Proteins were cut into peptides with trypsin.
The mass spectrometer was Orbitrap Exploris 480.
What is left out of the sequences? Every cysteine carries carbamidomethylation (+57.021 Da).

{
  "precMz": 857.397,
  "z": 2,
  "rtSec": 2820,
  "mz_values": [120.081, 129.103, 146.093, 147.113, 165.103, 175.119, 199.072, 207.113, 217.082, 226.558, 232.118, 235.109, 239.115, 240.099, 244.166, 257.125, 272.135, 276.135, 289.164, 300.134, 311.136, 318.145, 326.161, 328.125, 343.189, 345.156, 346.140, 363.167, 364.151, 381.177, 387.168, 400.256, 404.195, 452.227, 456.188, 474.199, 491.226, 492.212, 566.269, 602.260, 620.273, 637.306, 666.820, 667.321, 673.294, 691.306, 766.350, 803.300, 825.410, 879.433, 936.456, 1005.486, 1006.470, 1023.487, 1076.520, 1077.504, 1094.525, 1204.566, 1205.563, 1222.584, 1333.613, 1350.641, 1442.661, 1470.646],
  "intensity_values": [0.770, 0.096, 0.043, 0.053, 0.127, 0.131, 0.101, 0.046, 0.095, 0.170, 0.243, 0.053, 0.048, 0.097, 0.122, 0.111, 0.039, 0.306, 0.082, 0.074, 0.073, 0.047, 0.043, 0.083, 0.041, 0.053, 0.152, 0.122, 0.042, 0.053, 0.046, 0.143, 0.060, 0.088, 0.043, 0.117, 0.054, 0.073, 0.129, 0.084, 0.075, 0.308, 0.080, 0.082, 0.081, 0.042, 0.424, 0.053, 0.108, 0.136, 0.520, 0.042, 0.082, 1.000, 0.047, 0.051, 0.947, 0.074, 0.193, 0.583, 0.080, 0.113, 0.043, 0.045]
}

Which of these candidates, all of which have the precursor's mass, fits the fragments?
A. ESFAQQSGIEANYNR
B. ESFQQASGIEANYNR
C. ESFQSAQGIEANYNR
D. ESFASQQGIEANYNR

Answer B: ESFQQASGIEANYNR. In terms of matched b and y ions, the counts are 14 for A, 17 for B, 14 for C and 12 for D.

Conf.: secure, 99%
Peak labels: Imm-F = 120.081, y1 = 175.119, b2-H2O = 199.072, int(SF-CO) = 207.113, b2 = 217.082, int(SF) = 235.109, int(QQ) = 257.125, y2-NH3 = 272.135, int(FQ) = 276.135, y2 = 289.164, int(SFQ-H2O) = 345.156, b3-H2O = 346.140, int(SFQ) = 363.167, b3 = 364.151, int(FQQ) = 404.195, y3 = 452.227, b4-H2O = 474.199, int(SFQQ) = 491.226, b4 = 492.212, y4 = 566.269, b5-H2O = 602.260, b5 = 620.273, y5 = 637.306, y12-H2O^2 = 666.820, y12-H2O^2 M+1 = 667.321, b6-H2O = 673.294, b6 = 691.306, y6 = 766.350, y7 = 879.433, y8 = 936.456, y9-H2O = 1005.486, y9-NH3 = 1006.470, y9 = 1023.487, y10-H2O = 1076.520, y10 = 1094.525, y11-H2O = 1204.566, y11-NH3 = 1205.563, y11 = 1222.584, y12-NH3 = 1333.613, y12 = 1350.641